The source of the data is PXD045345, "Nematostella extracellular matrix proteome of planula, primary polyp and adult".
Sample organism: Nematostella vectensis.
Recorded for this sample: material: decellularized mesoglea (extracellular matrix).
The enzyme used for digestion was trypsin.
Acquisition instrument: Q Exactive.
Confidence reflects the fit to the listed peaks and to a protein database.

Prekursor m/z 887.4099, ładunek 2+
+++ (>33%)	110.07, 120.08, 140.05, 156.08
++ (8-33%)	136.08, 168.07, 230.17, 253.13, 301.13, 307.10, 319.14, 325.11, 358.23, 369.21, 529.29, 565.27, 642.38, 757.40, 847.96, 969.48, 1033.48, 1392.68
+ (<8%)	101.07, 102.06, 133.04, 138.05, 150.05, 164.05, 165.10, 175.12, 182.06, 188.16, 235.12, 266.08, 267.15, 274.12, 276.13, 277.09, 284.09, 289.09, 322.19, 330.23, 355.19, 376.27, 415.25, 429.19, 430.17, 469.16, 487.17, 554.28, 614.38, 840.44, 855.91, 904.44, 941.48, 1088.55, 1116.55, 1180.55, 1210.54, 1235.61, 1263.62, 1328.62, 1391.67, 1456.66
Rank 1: (+229.16)-QGNLDM(+15.99)EFFQYH 99%
Modified residues: a TMT 6/10/11-plex tag on the N-terminus and oxidation on M6; Explained intensity: 64%; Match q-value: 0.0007; Source protein: Uncharacterized protein (NEMVEDRAFT_v1g243450, A7S7W7); Precursor neutral mass: 1772.805 Da; Stretches of unproven order: F9-Q10
Annotated peaks: y1 at 156.08; y2 at 319.14; b1 at 358.23; b2 at 415.25; b3 at 529.29; b4 at 642.38; b5 at 757.40; b6 at 904.44; b7 at 1033.48; b8 at 1180.55; y2-H2O at 301.13; y3-H2O at 429.19; y3-NH3 at 430.17; b6-CH4SO at 840.44; b7-CH4SO at 969.48; b8-CH4SO at 1116.55; b9-CH4SO at 1263.62; b10-CH4SO at 1391.67; a1 at 330.23; a4 at 614.38; int(FQ) at 276.13; int(M(+15.99)E) at 277.09; immonium Q at 101.07; immonium E at 102.06; immonium H at 110.07; immonium F at 120.08; immonium Y at 136.08; tag ion at 230.17